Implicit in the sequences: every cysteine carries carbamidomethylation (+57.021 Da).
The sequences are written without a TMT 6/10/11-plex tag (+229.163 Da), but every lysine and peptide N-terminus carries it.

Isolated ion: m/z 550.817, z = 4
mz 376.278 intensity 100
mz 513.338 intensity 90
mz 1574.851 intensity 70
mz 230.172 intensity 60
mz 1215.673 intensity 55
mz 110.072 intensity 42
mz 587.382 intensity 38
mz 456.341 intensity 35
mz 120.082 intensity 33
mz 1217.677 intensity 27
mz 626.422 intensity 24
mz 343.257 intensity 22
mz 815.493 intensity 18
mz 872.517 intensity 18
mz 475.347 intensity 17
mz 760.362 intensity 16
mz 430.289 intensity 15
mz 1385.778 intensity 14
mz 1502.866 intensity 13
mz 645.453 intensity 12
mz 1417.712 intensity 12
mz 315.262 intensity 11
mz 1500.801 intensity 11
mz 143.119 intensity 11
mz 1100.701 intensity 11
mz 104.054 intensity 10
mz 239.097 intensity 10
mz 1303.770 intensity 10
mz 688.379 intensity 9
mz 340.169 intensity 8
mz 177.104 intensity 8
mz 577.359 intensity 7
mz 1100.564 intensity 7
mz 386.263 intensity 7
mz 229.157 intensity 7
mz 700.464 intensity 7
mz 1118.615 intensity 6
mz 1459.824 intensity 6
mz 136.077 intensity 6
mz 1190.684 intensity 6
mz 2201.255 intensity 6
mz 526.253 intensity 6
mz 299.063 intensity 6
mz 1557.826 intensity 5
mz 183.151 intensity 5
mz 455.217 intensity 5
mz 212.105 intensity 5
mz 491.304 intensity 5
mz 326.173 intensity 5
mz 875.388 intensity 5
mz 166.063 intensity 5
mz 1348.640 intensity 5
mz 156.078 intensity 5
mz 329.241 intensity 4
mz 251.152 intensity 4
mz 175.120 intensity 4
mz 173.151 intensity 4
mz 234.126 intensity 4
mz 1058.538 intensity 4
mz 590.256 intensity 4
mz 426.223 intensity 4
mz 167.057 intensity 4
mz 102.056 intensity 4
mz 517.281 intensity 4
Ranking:
1) ILMLDGLPNLQDLHK plus a sodium ion in place of a proton (+21.982 Da), site not determined - probable, 90%
Assignments: 376.278 is y1; 513.338 is y2; 626.422 is y3; 1118.615 is y7; 1215.673 is y8; 1385.778 is y10; 1500.801 is y11; 343.257 is b1; 456.341 is b2; 587.382 is b3; 700.464 is b4; 815.493 is b5; 872.517 is b6; 1574.851 is b12; 1557.826 is b12-NH3; 315.262 is a1; 212.105 is internal PN; 251.152 is internal LH; 590.256 is internal PNLQD[Cation:Na]; 104.054 is immonium M; 110.072 is immonium H; 230.172 is whole tag

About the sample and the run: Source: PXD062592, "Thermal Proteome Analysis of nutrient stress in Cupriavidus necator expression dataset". The origin of the sample is Cupriavidus necator H16. Sample details: strain: H16; material: cells. The digestion used trypsin. Acquired on Q Exactive. Multiply charged fragments may be listed at their singly charged m/z, since the data were charge-deconvoluted.